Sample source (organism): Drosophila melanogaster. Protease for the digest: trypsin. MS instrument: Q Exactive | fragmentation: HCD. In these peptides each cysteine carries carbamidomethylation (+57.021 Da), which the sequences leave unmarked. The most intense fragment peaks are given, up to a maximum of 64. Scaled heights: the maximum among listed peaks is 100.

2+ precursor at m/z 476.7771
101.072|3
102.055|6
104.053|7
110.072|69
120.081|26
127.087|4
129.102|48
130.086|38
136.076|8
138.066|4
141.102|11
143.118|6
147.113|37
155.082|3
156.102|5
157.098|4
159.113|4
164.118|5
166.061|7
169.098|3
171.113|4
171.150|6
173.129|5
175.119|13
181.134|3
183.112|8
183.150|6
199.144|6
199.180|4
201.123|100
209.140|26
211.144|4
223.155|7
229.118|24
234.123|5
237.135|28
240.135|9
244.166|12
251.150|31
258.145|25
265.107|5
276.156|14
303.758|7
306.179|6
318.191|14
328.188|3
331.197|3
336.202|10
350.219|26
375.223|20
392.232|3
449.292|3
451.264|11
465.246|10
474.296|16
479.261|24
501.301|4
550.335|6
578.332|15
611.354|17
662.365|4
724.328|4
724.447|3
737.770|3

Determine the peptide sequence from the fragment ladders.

The precursor ion (m/z 476.7771, charge 2+) has a neutral mass of 951.540 Da.

Beginning at water plus a proton (19.018), read the y ions from the C-terminus:
y1 147.113: +128.095 = K
y2 276.156: +129.043 = E
y3 375.223: +99.067 = V
y4 474.296: +99.073 = V
y5 611.354: +137.058 = H
y6 724.447: +113.093 = L/I
From the final y ion to the full peptide (MH+): 228.10 = a gap that could be D + L/I, or E + V, or M + P, or N + N

b series, reading in from the N-terminus, initial value a proton (1.007):
b2 229.118: +228.111 = a gap that could be D + L/I, or E + V, or M + P
b4 479.261: +250.143 = a gap that could be H + L/I
b5 578.332: +99.071 = V
From the last b ion up to MH+ less water: 356.20 = an unassigned stretch

These singly charged ions give only part of the sequence: {228.111}LHVVEK. Any L could be I.

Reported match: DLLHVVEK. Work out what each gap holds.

- DL: calculated 228.111, observed 228.111
Whole peptide: calculated 951.539 Da, measured 951.540.

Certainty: 0.99
Peak assignments:
ion	m/z
y1	147.11
y2	276.16
y3	375.22
y4	474.30
y5	611.35
y5++	306.18
y6	724.45
b2	229.12
b4	479.26
b4++	240.14
b5	578.33
y1-H2O	129.10
y1-NH3	130.09
y2-H2O	258.15
a2	201.12
a4	451.26
a5	550.34
internal VV-CO	171.15
internal VV	199.14
internal HV-CO	209.14
internal LH-CO	223.16
internal HV	237.14
internal LH	251.15
internal VVE	328.19
internal HVV	336.20
internal LHV	350.22
internal HVVE	465.25
E immonium	102.06
H immonium	110.07